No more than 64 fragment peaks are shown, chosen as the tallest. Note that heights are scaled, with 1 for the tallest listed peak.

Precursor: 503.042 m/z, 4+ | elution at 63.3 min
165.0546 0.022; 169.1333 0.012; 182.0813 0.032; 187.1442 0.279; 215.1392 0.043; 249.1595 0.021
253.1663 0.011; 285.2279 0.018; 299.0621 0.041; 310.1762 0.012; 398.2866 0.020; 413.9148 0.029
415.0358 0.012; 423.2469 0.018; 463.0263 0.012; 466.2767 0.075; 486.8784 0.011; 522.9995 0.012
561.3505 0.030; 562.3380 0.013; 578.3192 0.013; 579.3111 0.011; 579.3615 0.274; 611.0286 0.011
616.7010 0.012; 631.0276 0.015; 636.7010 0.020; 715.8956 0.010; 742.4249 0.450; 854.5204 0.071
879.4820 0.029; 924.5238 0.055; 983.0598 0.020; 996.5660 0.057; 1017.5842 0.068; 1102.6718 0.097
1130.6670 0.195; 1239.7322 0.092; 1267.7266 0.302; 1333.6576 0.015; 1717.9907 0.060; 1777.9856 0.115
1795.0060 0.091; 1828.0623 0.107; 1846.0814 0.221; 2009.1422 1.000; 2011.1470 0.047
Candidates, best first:
* TIVIRRDYLHYIRKY, probability 0.99
PTMs: none; Chemical formula: C94H149N27O22; Cleavages seen: 10 of 14
Peak annotations: 2009.1422 prec, 742.4249 y5, 1267.7266 b10, 187.1442 a2, 579.3615 y4, 1130.6670 b9, 1777.9856 y13-NH3, 1828.0623 b14, 1102.6718 a9, 1239.7322 a10, 1795.0060 y13, 466.2767 y3, 854.5204 b7, 1017.5842 b8, 215.1392 b2, 182.0813 y1, 561.3505 y4-H2O, 879.4820 y6, 398.2866 IRK internal, 636.7010 y14+++, 423.2469 b10+++, 578.3192 y8++, 562.3380 y4-NH3, 310.1762 y2, 715.8956 b11++

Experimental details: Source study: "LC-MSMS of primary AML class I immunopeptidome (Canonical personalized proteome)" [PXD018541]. The analysed material came from Homo sapiens. Sample conditions: material: leukemic blasts; clinical group: acute myeloid leukemia; extract: MHC class I peptides. The peptides went into the measurement without being digested by a protease. MS used: Q Exactive HF.